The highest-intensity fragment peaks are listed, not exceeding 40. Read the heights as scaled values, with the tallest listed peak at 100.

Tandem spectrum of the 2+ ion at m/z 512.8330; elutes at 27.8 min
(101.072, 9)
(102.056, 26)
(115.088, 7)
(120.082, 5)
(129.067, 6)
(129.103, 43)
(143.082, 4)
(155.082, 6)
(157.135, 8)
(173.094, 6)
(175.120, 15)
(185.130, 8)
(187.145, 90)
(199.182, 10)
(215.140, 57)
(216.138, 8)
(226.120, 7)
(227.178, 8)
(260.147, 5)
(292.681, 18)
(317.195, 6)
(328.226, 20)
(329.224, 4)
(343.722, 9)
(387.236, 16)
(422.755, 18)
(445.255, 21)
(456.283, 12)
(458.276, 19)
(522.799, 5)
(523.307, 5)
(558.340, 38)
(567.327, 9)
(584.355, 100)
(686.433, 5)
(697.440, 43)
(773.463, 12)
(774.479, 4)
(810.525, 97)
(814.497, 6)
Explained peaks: y_1 175.120 | y_5 584.355 | y_5 2+ 292.681 | y_6 697.440 | y_7 810.525 | b_2 215.140 | b_3 328.226 | y_5-NH3 567.327 | a_2 187.145 | internal AL-CO 157.135 | internal AL 185.130 | internal II-CO 199.182 | internal PQ 226.120 | internal II 227.178 | imm. Q 101.072
Proposed peptides:
* TIILPQALR (prob. 99%)
Formula: C47H85N13O12
Mass error: +7.2 ppm
Share of listed intensity explained: 63%
Bond coverage: 4 of 8
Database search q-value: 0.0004
Order not fixed by the main ion series: T1-I2, P5-L8

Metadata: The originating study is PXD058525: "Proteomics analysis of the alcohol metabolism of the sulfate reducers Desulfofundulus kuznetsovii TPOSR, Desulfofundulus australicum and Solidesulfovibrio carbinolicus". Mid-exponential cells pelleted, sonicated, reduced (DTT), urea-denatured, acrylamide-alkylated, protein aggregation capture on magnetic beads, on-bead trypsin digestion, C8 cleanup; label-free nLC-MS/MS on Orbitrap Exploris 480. Experimental condition: material: cells; genotype: wild type; treatment: electron donor: ethanol; dose: 20 mM; medium: sulfate basal medium with cobalt and vitamin B12; time: mid-exponential phase. Protease for the digest: trypsin. Instrument: Orbitrap Exploris 480 (fragmentation by HCD).